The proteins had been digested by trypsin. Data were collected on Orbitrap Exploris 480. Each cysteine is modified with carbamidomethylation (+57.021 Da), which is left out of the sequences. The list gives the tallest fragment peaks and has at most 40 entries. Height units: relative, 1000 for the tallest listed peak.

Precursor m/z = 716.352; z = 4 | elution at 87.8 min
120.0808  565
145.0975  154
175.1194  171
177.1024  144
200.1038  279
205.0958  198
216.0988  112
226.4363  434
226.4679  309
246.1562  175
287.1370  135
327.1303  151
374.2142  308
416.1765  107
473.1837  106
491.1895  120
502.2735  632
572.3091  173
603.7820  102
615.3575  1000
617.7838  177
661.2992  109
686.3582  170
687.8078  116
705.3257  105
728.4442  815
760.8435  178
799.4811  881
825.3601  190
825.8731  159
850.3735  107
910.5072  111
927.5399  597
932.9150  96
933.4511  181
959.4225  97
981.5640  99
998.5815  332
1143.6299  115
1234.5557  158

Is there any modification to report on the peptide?
Yes, this peptide has oxidation on M13.

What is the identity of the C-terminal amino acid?
R = arginine.

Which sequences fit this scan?
1. FGGGGDAGSKGPM(+15.99)VSAQESQAQAILQQAR [near certain, 99%]

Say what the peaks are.
imm. F	120.0808
y1	175.1194
a2	177.1024
internal AQ	200.1038
b2	205.0958
internal SQ	216.0988
y2	246.1562
internal SAQ	287.1370
y3	374.2142
internal SAQE	416.1765
b6-H2O	473.1837
b6	491.1895
y4	502.2735
y5	615.3575
b14++	617.7838
b15++	661.2992
b16-H2O++	687.8078
y6	728.4442
b17++	760.8435
y7	799.4811
b18++	825.3601
y8-NH3	910.5072
y8	927.5399
b20++	932.9150
b21-H2O++	959.4225
y9	998.5815
b14	1234.5557